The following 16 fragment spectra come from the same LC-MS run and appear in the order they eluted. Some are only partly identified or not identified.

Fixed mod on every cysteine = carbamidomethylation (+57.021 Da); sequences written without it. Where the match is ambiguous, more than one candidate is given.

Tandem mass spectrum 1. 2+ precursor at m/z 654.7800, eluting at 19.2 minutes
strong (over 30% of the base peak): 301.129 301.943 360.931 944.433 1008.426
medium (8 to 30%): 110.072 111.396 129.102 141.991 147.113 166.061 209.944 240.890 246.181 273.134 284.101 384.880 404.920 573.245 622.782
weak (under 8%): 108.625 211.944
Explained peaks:
110.072,H immonium
129.102,y_1-H2O
147.113,y_1
246.181,y_2
273.134,a_2
301.129,b_2
573.245,y_9++
622.782,p-CH4SO++
944.433,y_8-CH4SO
1008.426,y_8
Peptide candidates:
- YHDM(ox)NQEEVK, 0.90
Chemical formula: C54H81N15O21S
Bonds covered: 4 of 9
Order not fixed by the main ion series: D3-E8

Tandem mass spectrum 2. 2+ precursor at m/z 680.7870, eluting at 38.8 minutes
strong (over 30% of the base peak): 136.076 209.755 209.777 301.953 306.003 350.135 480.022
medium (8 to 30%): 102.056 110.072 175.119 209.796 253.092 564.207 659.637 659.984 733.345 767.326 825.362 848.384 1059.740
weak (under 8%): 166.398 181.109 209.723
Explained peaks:
102.056,a_1
136.076,Y immonium
175.119,y_1
350.135,b_3
733.345,y_6
848.384,y_7
Peptide candidates:
- (ac)-SYGYDDEDAKR, 0.90
Chemical formula: C57H81N15O24
Bonds covered: 4 of 10
Order not fixed by the main ion series: S1-G3, D6-K10

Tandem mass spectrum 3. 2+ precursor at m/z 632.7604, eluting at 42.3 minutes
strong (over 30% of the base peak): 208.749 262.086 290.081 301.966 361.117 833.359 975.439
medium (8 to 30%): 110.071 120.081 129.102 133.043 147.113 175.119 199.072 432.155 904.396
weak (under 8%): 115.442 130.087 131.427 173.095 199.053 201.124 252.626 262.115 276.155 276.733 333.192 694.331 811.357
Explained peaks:
129.102,y_1-H2O
130.087,y_1-NH3
133.043,a_1
147.113,y_1
262.086,a_2
290.081,b_2
333.192,y_2
361.117,b_3
432.155,b_4
833.359,y_7
904.396,y_8
975.439,y_9
Peptide candidates:
- CEAAPGCGEWK, 0.99
Chemical formula: C52H77N15O18S2
Bonds covered: 5 of 10
Order not fixed by the main ion series: C1-E2, P5-E9

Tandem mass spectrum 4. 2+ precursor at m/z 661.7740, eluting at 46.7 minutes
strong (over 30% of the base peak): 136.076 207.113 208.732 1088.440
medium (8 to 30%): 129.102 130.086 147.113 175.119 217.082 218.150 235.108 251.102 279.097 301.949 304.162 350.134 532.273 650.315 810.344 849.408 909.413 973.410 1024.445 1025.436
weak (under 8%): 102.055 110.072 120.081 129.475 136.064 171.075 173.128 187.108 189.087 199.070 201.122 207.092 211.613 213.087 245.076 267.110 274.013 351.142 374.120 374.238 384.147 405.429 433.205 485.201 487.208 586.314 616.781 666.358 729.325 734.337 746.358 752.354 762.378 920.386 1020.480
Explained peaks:
102.055,E immonium
129.102,y_1-H2O
130.086,y_1-NH3
136.076,Y immonium
147.113,y_1
207.113,a_2
235.108,b_2
251.102,internal YD-CO
279.097,internal YD
350.134,b_3
374.238,y_3
487.208,y_7++
586.314,y_5-CH4SO
650.315,y_5
810.344,y_6
909.413,y_7-CH4SO
973.410,y_7
1088.440,y_8
Peptide candidates:
- AYDYCM(ox)ENLK, 0.99
Chemical formula: C56H83N13O20S2
Bonds covered: 6 of 9
Order not fixed by the main ion series: A1-Y2, M6-E7, N8-L9

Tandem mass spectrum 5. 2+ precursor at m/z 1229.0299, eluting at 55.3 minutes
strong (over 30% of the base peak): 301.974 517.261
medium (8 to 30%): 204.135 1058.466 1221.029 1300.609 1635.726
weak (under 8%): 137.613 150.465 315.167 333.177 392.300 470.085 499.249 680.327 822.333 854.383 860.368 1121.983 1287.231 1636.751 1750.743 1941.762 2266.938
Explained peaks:
204.135,y_2
315.167,y_3-H2O
333.177,y_3
499.249,y_5-H2O
517.261,y_5
680.327,y_6
822.333,b_8
854.383,y_8
1058.466,y_10
1121.983,y_21++
1300.609,y_12
1635.726,y_15
1750.743,y_16
Peptide candidates:
- VDNGASYDYGDNKGFSSYPSEGK, 0.90
Chemical formula: C106H149N27O41
Bonds covered: 10 of 22
Order not fixed by the main ion series: V1-D2, N3-Y7, Y9-D11, N12-K13, G14-F15, P19-S20, G22-K23

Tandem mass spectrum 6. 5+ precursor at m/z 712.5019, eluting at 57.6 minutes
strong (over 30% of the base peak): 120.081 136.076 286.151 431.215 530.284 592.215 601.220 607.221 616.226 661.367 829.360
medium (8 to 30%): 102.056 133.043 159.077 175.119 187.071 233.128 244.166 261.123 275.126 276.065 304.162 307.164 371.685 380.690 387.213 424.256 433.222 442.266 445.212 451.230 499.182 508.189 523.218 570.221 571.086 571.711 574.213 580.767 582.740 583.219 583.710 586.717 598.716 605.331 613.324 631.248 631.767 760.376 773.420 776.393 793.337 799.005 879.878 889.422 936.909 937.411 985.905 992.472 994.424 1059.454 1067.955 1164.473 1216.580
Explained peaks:
102.056,E immonium
120.081,F immonium
133.043,C(cam) immonium
136.076,Y immonium
159.077,internal TG
233.128,internal PY-CO
244.166,y_2
261.123,internal PY
275.126,b_2
276.065,internal CD
307.164,b_6-H2O++
371.685,b_7-H2O++
380.690,b_7++
387.213,y_7++
424.256,y_4-H2O
431.215,b_4
442.266,y_4
445.212,b_8++
523.218,internal DPYF
530.284,b_5
582.740,b_10++
605.331,y_5
613.324,b_6-H2O
760.376,b_7
773.420,y_7
799.005,y_21+++
829.360,y_15++
879.878,y_16++
889.422,b_8
936.909,y_17++
937.411,y_17++ M+1
985.905,y_18-NH3++
994.424,y_18++
1067.955,y_19++
1164.473,b_10
Peptide candidates:
- HHGVVTEECDPYFDNTGCSHPGCEPAYPTPK, 0.99
Chemical formula: C152H216N42O52S3
Bonds covered: 15 of 30
Order not fixed by the main ion series: G3-V4, T6-E7, C9-D10, P11-Y12, G17-E24, P25-A26, P28-T29, P30-K31

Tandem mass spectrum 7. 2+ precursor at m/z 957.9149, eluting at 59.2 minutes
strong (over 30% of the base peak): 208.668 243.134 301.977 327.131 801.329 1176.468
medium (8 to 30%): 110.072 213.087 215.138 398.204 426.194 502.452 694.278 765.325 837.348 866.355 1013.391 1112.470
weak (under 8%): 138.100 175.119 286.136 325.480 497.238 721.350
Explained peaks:
175.119,y_1
215.138,a_2
243.134,b_2
327.131,internal PDN
426.194,internal PDNV
694.278,y_5
721.350,b_7-H2O
765.325,y_6
801.329,y_13++
866.355,y_7
1013.391,y_8
1112.470,y_9-CH4SO
1176.468,y_9
Peptide candidates:
- EIAPDNVYM(ox)TAQEM(ox)DR, 0.99
Chemical formula: C78H123N21O31S2
Bonds covered: 8 of 15
Order not fixed by the main ion series: E1-I2, P4-V7, Q12-D15

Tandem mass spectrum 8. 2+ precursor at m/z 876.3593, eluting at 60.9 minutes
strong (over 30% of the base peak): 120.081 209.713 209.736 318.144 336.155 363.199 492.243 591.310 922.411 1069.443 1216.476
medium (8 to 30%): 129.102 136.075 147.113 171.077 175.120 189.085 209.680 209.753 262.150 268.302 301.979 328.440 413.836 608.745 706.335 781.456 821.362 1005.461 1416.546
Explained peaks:
120.081,F immonium
171.077,b_2-H2O
175.120,y_1
189.085,b_2
262.150,y_2
318.144,b_3-H2O
336.155,b_3
363.199,y_3
492.243,y_4
591.310,y_5
608.745,y_10++
706.335,y_6
821.362,y_7
922.411,y_8
1069.443,y_9
1216.476,y_10
1416.546,y_12
Peptide candidates:
- TSFAEM(ox)M(ox)TDDVETSR, 0.99
Chemical formula: C69H110N18O31S2
Bonds covered: 12 of 14
Order not fixed by the main ion series: T1-S2, A4-E5

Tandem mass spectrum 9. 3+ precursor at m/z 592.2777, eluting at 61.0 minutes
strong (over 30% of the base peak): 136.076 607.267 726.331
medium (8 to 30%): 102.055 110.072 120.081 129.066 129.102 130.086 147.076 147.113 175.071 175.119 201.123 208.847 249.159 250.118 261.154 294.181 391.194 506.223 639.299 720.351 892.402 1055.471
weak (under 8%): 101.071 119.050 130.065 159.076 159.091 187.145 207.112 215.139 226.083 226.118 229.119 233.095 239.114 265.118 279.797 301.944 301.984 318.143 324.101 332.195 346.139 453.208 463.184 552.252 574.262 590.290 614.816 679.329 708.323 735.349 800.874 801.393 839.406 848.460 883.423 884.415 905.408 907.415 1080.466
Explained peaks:
101.071,Q immonium
102.055,E immonium
110.072,H immonium
120.081,F immonium
129.102,y_1-H2O
130.086,y_1-NH3
147.076,a_2
147.113,y_1
159.091,W immonium
175.071,b_2
261.154,y_3
332.195,y_4
590.290,y_6-NH3
614.816,y_11++
679.329,y_12++
735.349,y_13-NH3++
800.874,y_14++
848.460,y_8
Peptide candidates:
- SSNEEGWHQIQFAGGK, 0.90
Chemical formula: C77H111N23O26
Bonds covered: 7 of 15
Order not fixed by the main ion series: N3-E4, G6-H8, Q9-F12

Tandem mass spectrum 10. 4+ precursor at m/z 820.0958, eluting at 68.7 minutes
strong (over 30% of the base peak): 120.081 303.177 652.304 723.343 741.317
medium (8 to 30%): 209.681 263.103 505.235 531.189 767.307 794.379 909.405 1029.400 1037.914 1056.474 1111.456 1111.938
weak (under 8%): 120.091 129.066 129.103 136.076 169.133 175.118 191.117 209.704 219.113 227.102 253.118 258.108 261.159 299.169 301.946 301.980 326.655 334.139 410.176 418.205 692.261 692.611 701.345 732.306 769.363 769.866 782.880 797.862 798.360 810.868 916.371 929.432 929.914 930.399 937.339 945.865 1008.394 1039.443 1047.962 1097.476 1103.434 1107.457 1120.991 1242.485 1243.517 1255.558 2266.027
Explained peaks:
120.081,F immonium
129.066,b_2
175.118,y_1
191.117,internal AF-CO
219.113,internal AF
227.102,internal PE
253.118,y_4++
258.108,internal DAA
263.103,internal FD
303.177,y_2
326.655,y_5++
334.139,internal FDA
410.176,internal NASH
418.205,y_3
505.235,y_4
652.304,y_5
723.343,y_6
767.307,b_8
794.379,y_7
909.405,y_8
1029.400,b_22-NH3++
1037.914,b_22++
1039.443,y_9-NH3
1056.474,y_9
1111.456,b_23++
1242.485,b_25++
Peptide candidates:
- AGDNNASHPEGGNGGSHQSDQGFFDAAFSDQR, 0.90
Chemical formula: C134H189N45O53
Bonds covered: 12 of 31
Order not fixed by the main ion series: A1-G2, D3-H8, P9-G22

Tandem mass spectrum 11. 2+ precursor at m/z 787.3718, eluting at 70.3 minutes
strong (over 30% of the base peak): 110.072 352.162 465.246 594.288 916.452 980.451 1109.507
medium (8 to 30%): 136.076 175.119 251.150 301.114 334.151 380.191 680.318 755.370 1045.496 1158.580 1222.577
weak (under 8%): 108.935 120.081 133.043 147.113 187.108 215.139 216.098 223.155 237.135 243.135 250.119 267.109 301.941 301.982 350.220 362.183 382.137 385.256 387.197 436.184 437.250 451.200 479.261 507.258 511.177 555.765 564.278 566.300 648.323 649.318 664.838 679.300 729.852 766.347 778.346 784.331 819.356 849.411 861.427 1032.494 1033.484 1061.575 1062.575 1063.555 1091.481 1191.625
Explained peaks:
110.072,H immonium
120.081,F immonium
175.119,y_1
187.108,a_2
215.139,internal LE-CO
223.155,internal HL-CO
237.135,internal VH
243.135,internal LE
251.150,internal HL
334.151,b_3-H2O
350.220,internal VHL
352.162,b_3
362.183,internal HLE-H2O
380.191,internal HLE
387.197,y_3-CH4SO
437.250,a_4
451.200,y_3
465.246,b_4
479.261,internal VHLE
594.288,b_5
648.323,y_11-CH4SO++
680.318,y_11++
729.852,y_12++
755.370,p-CH4SO++
784.331,y_6
916.452,y_8-CH4SO
980.451,y_8
1045.496,y_9-CH4SO
1091.481,y_9-H2O
1158.580,y_10-CH4SO
1222.577,y_10
Peptide candidates:
- DVHLEPVAFDM(ox)ER, 0.99
Chemical formula: C68H104N18O23S
Bonds covered: 8 of 12
Order not fixed by the main ion series: P6-V7, A8-D10, M11-E12

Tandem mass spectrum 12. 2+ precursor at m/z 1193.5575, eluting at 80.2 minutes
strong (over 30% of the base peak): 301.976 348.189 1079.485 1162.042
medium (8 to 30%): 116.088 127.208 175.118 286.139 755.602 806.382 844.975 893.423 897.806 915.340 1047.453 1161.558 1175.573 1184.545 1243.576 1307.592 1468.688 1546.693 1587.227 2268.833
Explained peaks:
348.189,y_3
806.382,y_7
893.423,y_8
1047.453,b_10
1079.485,y_9
1175.573,y_10-NH3
1184.545,p-H2O++
1307.592,b_12
1468.688,y_12
Peptide candidates:
- AAGM(ox)DNDKVEFLWSSEEINSK, 0.90
Chemical formula: C102H156N26O38S
Bonds covered: 6 of 20
Order not fixed by the main ion series: A1-V9, F11-L12, S15-I18, N19-K21

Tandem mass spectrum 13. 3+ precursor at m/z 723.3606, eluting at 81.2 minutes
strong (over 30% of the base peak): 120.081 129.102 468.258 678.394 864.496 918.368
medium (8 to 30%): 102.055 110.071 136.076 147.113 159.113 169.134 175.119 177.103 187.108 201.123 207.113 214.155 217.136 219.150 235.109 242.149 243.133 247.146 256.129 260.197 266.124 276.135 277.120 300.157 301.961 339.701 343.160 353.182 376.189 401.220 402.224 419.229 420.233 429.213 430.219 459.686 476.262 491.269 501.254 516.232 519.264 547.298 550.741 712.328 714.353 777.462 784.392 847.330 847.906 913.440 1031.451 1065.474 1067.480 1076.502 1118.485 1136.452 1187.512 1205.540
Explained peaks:
102.055,E immonium
110.071,H immonium
339.701,y_6++
459.686,b_8++
468.258,y_4
476.262,internal PIHQ
516.232,b_9++
547.298,internal PIHQA
550.741,b_10-H2O++
678.394,y_6
777.462,y_7
847.330,b_7
864.496,y_8
918.368,b_8
1031.451,b_9
1118.485,b_10
1187.512,b_11-H2O
Peptide candidates:
- KTEDDEEALSSVSVPIHQAL, 0.90
Chemical formula: C92H150N24O36
Bonds covered: 8 of 19
Order not fixed by the main ion series: K1-E7, S11-V12, P15-I16, H17-L20

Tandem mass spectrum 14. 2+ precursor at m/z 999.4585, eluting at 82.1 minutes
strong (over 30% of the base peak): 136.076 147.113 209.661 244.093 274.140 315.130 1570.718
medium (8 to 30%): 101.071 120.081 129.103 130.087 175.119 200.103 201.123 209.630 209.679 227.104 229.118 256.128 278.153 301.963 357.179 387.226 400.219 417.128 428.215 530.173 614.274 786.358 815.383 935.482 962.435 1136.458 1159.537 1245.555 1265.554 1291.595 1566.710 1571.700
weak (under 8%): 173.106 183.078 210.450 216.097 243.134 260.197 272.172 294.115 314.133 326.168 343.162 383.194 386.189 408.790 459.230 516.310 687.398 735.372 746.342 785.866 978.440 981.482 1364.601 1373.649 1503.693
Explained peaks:
101.071,Q immonium
129.103,y_1-H2O
130.087,y_1-NH3
136.076,Y immonium
147.113,y_1
183.078,b_2-NH3
200.103,b_2
315.130,b_3
357.179,internal QDL
400.219,a_4
428.215,b_4
614.274,y_10-H2O++
735.372,b_7-H2O
785.866,y_13++
786.358,y_6
1245.555,y_10
1570.718,y_13
Peptide candidates:
- AQDLPEVCGEIM(ox)LEYSK, 0.90
Chemical formula: C85H136N20O31S2
Bonds covered: 6 of 16
Order not fixed by the main ion series: A1-Q2, P5-V7, C8-I11, M12-S16
Likely also present: SSVLMDVKPWDDETDMK/2 at m/z 998.46, with b_3 274.140, y_2 278.153, b_4 387.226, y_9 1136.458, b_12 1373.649

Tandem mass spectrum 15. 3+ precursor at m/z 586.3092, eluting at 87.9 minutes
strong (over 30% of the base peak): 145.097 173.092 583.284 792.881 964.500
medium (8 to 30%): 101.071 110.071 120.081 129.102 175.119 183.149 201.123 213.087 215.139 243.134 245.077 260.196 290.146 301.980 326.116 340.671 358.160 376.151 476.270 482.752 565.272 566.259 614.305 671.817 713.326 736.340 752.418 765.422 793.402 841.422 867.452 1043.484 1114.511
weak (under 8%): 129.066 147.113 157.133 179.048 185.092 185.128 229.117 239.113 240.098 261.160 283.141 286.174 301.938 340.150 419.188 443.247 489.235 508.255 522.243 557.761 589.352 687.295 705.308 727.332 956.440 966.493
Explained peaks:
110.071,H immonium
129.102,y_1-H2O
147.113,y_1
239.113,b_2
260.196,y_2
283.141,b_6-H2O++
286.174,y_5-H2O++
340.671,b_7++
376.151,internal PDY
443.247,internal ISEL
476.270,y_4
482.752,y_8++
489.235,internal IPDY
508.255,b_5-H2O
565.272,b_6-H2O
583.284,b_6
589.352,y_5
705.308,internal PDYISE
752.418,y_6
867.452,y_7
964.500,y_8
Peptide candidates:
- HTSLSGPIPDYISELK, 0.99
Chemical formula: C79H125N19O26
Bonds covered: 10 of 15
Order not fixed by the main ion series: H1-T2, S3-G6, S13-E14
Likely also present: TALEDLASDKFFEDR/3 at m/z 586.28, with b_2 173.092, y_1 175.119, y_2 290.146, y_3 419.188, y_4 566.259, y_5 713.326, y_6 841.422, y_7 956.440, y_8 1043.484, y_9 1114.511

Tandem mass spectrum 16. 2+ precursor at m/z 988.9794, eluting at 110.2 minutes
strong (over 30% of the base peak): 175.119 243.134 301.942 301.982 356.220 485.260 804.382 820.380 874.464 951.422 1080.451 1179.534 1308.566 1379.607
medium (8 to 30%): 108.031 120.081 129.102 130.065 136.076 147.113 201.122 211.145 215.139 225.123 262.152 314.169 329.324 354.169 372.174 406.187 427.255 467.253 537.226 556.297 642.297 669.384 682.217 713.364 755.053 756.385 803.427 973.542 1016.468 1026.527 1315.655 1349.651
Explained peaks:
175.119,y_1
215.139,a_2
225.123,b_2-H2O
243.134,b_2
314.169,internal ELA
356.220,b_3
372.174,internal ELE
406.187,y_3
427.255,internal LELA
467.253,b_4-H2O
485.260,b_4
537.226,y_4
669.384,b_6
804.382,y_7
951.422,y_8
1016.468,y_9-CH4SO
1026.527,b_9
1080.451,y_9
1179.534,y_10
1308.566,y_11
1379.607,y_12
Peptide candidates:
- LELELAEVEM(ox)PGLMACR, 0.80
- LELELAEVEMPGLM(ox)ACR, 0.20
Localization is not certain.

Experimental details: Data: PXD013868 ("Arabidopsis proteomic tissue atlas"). The material is from Arabidopsis thaliana. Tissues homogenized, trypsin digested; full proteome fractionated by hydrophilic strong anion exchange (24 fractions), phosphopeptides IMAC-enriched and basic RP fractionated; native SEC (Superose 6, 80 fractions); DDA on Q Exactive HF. Sample conditions: strain: Columbia-0; genotype: wild type. The peptides come from proteins digested with trypsin. Acquisition details: instrument Q Exactive HF, fragmentation HCD.